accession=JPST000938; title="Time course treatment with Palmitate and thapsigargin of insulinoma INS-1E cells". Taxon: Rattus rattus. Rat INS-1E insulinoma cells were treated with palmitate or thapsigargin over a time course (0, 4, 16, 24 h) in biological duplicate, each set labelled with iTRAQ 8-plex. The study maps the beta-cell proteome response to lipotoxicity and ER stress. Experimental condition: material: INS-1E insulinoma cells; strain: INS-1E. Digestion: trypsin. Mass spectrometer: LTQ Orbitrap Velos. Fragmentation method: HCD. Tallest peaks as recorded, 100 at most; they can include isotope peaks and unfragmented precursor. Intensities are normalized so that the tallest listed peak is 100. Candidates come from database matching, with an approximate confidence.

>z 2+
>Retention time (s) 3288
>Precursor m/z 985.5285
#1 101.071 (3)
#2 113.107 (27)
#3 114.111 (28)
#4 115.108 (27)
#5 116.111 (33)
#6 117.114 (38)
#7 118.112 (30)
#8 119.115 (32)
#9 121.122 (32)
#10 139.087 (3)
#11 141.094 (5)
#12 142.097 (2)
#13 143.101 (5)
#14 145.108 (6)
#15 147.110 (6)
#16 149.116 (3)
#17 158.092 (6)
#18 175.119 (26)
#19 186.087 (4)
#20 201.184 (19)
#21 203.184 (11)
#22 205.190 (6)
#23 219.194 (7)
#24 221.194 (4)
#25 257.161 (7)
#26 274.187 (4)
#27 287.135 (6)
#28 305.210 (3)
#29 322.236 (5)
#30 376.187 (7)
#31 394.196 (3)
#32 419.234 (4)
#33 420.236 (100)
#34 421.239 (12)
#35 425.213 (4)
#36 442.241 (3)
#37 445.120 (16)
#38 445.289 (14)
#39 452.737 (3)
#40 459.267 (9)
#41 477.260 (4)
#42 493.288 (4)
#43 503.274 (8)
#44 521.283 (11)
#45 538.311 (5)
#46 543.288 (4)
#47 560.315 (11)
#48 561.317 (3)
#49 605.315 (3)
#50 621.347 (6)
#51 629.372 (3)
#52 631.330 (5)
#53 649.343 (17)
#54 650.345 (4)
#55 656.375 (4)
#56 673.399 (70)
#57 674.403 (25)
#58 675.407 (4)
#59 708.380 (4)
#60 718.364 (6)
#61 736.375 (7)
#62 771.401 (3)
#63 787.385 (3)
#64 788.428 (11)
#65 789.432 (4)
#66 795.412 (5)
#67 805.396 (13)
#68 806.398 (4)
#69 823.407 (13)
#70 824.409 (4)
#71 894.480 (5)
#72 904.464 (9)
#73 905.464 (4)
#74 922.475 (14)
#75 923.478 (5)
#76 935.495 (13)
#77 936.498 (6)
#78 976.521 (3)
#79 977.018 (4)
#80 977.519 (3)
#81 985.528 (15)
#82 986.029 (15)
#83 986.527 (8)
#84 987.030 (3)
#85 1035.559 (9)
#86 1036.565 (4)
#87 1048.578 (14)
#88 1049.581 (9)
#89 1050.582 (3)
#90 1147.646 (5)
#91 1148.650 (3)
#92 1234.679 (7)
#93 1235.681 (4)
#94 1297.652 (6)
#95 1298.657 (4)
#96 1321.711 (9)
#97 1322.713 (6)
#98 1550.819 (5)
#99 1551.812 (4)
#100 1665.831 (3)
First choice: (+304.21)-DTQSSVLFDITGQVR 99%
Monoisotopic mass: 1969.0423 Da; Precursor mass error: +0.1 ppm; Cleavages seen: 13 of 14; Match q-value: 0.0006; Residues the ladder does not order: G12-Q13
Explained peaks: 101.071: immonium Q, 113.107: reporter, 114.111: reporter, 115.108: reporter, 116.111: reporter, 117.114: reporter, 118.112: reporter, 119.115: reporter, 121.122: reporter, 158.092: y1-17, 175.119: y1, 186.087: int(GQ), 257.161: y2-17, 274.187: y2, 287.135: int(TGQ), 305.210: intact tag, 376.187: int(LFD), 420.236: b1, 421.239: b1 iso1, 442.241: y4-17, 459.267: y4, 493.288: a2, 503.274: b2-18, 521.283: b2, 543.288: y5-17, 560.315: y5, 561.317: y5 iso1, 621.347: a3, 631.330: b3-18, 649.343: b3, 650.345: b3 iso1, 656.375: y6-17, 673.399: y6, 674.403: y6 iso1, 675.407: y6 iso2, 708.380: a4, 718.364: b4-18, 736.375: b4, 771.401: y7-17, 788.428: y7, 789.432: y7 iso1, 795.412: a5, 805.396: b5-18, 806.398: b5-18 iso1, 823.407: b5, 824.409: b5 iso1, 894.480: a6, 904.464: b6-18, 905.464: b6-18 iso1, 922.475: b6, 923.478: b6 iso1, 935.495: y8, 936.498: y8 iso1, 976.521: precursor-18^2, 977.018: precursor-17^2, 977.519: precursor-17^2 iso1, 985.528: precursor^2, 986.029: precursor^2 iso1, 986.527: precursor^2 iso2, 987.030: precursor^2 iso3, 1035.559: b7, 1036.565: b7 iso1, 1048.578: y9, 1049.581: y9 iso1, 1050.582: y9 iso2, 1147.646: y10, 1148.650: y10 iso1, 1234.679: y11, 1235.681: y11 iso1, 1297.652: b9, 1298.657: b9 iso1, 1321.711: y12, 1322.713: y12 iso1, 1550.819: y14, 1551.812: y14 iso1